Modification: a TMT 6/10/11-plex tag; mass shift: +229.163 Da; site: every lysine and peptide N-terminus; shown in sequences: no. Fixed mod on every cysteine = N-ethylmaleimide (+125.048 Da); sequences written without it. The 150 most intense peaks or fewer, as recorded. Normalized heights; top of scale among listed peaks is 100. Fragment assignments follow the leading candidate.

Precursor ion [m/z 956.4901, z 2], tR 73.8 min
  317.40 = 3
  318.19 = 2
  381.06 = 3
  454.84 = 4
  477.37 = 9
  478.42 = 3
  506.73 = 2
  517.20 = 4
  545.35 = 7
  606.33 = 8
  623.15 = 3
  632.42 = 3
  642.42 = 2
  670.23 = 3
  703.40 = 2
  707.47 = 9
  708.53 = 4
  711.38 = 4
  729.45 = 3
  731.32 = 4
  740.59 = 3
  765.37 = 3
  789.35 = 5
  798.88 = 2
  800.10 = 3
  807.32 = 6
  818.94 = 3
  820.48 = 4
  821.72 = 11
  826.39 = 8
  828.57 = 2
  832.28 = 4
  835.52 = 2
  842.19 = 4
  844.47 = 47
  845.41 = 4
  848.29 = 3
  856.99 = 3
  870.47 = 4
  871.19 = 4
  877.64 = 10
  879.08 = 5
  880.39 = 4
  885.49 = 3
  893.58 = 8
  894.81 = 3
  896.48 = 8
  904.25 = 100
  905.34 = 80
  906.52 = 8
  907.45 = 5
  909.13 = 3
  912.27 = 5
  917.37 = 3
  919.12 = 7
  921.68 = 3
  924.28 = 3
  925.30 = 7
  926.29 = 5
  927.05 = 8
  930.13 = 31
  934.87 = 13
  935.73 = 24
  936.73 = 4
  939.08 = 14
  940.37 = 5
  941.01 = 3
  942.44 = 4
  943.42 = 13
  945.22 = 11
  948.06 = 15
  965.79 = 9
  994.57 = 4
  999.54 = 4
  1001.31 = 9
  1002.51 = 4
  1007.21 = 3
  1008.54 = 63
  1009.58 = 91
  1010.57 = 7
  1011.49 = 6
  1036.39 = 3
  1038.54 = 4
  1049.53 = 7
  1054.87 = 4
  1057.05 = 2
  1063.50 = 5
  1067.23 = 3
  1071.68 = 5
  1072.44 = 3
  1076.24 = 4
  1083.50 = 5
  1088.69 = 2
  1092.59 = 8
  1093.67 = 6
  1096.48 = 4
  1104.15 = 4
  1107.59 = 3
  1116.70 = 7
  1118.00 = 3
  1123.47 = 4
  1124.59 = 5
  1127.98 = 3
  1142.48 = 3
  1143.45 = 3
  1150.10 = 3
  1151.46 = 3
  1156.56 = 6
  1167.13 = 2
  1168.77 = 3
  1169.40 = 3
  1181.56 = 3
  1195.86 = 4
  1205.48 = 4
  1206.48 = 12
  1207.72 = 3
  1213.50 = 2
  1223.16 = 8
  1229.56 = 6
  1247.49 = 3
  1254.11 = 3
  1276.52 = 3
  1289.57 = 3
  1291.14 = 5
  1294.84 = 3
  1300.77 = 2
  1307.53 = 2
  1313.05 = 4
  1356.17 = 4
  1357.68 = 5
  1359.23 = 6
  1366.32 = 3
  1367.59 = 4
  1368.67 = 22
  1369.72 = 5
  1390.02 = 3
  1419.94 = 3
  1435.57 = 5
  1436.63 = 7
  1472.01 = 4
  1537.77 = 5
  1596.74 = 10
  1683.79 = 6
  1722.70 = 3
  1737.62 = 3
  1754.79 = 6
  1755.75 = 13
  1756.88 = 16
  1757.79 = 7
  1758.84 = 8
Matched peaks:
- 477.37: y2
- 606.33: y3
- 707.47: y4
- 820.48: y5
- 1008.54: y7
- 545.35: b2
- 642.42: b3
- 789.35: b4
- 904.25: b5
- 1092.59: b7
- 1205.48: b8
- 1435.57: b10
- 943.42: b6-H2O
- 517.20: a2
- 478.42: y2 M+1
- 708.53: y4 M+1
- 1093.67: b7 M+1
Proposed peptide: SCPFDGMITETK
Conf.: 95%
Also possible: none
Theoretical neutral mass: 1910.9524 Da
Intensity explained: 22%
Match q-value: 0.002
Order taken from the database: S1-C2, G6-M7, T11-K12

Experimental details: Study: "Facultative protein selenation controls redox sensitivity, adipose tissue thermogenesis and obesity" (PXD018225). In terms of species, the sample is from Mus musculus. Enzymatic digestion was performed using trypsin. Run on LTQ Orbitrap Velos, fragmented with CID. Fragment m/z values are accurate only to about 0.5.